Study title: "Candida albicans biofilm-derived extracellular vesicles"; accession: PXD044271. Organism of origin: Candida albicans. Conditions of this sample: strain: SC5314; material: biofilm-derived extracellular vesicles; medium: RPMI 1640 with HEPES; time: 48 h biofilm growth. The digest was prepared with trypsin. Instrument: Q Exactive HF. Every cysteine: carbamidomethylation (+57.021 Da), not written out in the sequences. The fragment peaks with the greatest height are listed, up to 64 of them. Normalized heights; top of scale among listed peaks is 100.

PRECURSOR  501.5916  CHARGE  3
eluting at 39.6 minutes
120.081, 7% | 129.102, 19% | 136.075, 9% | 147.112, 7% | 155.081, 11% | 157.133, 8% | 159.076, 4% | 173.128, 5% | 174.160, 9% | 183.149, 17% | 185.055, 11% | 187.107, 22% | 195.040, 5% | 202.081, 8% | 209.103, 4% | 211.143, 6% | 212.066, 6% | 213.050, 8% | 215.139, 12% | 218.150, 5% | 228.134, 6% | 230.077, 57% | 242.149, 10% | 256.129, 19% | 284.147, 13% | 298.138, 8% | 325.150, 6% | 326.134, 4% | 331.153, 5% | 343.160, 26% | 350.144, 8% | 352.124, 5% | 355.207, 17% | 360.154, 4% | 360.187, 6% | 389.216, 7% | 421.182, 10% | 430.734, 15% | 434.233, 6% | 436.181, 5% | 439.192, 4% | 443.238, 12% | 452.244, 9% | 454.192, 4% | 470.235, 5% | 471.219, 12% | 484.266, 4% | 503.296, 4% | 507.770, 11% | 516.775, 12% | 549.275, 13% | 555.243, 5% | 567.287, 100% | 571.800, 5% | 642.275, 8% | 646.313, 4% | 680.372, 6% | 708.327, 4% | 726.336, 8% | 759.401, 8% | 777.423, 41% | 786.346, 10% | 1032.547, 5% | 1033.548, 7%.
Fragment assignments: 147.11 -> y1+ +K | 218.15 -> y2+ +A | 355.21 -> y3+ +H | 470.24 -> y4+ +D | 567.29 -> y5+ +P | 284.15 -> y5++ | 680.37 -> y6+ +I | 777.42 -> y7+ +P | 389.22 -> y7++ | 1032.55 -> y10+ +PGT | 516.78 -> y10++ | 230.08 -> b2+ +DN | 343.16 -> b3+ +L | 471.22 -> b4+ +Q | 726.34 -> b7+ +PGT | 129.10 -> y1-H2O+ | 549.28 -> y5-H2O+ | 430.73 -> y8-H2O++ | 507.77 -> y10-H2O++ | 571.80 -> y11-H2O++ | 212.07 -> b2-H2O+ | 213.05 -> b2-NH3+ | 325.15 -> b3-H2O+ | 326.13 -> b3-NH3+ | 454.19 -> b4-NH3+ | 708.33 -> b7-H2O+ | 202.08 -> a2+ | 155.08 -> internal PG | 159.08 -> internal GT | 183.15 -> internal PI-CO | 209.10 -> internal HA | 211.14 -> internal PI | 228.13 -> internal NL | 242.15 -> internal LQ | 256.13 -> internal PGT | 350.14 -> internal PDH | 421.18 -> internal PDHA
Shortlist: {"DNLQPGTPIPDHAK": "almost certain, 99%"}
Modifications: none
Calculated mass: 1501.7525 Da
Precursor mass error: +0.3 ppm
Intensity explained: 72%
Bonds covered: 10 of 13
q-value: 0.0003
Source protein: Succinate dehydrogenase [ubiquinone] flavoprotein subunit, mitochondrial (SDH12, Q5A1E8)
Position in protein: 467-480
Order not shown by the fragments: D1-N2, P5-T7